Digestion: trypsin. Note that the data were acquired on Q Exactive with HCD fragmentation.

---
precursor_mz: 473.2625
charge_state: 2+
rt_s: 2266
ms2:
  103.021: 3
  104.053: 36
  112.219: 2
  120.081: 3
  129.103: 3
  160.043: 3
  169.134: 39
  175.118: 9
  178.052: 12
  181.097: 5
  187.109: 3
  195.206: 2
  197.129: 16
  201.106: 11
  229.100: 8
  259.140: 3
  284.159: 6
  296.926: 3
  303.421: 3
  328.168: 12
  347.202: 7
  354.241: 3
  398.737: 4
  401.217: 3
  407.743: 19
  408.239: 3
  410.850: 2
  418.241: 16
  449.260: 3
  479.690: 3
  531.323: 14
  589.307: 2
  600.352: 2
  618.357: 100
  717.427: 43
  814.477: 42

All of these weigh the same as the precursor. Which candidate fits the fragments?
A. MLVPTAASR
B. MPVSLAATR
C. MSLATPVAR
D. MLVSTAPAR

MPVSLAATR, choice B.

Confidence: 99%
Ion assignments: 104.053: imm(M), 169.134: internal PV-CO, 175.118: y1, 187.109: internal VS, 197.129: internal PV, 201.106: a2, 229.100: b2, 259.140: y2-NH3, 284.159: internal PVS, 328.168: b3, 347.202: y3, 398.737: y8-H2O^2, 401.217: y4-NH3, 407.743: y8^2, 418.241: y4, 531.323: y5, 600.352: y6-H2O, 618.357: y6, 717.427: y7, 814.477: y8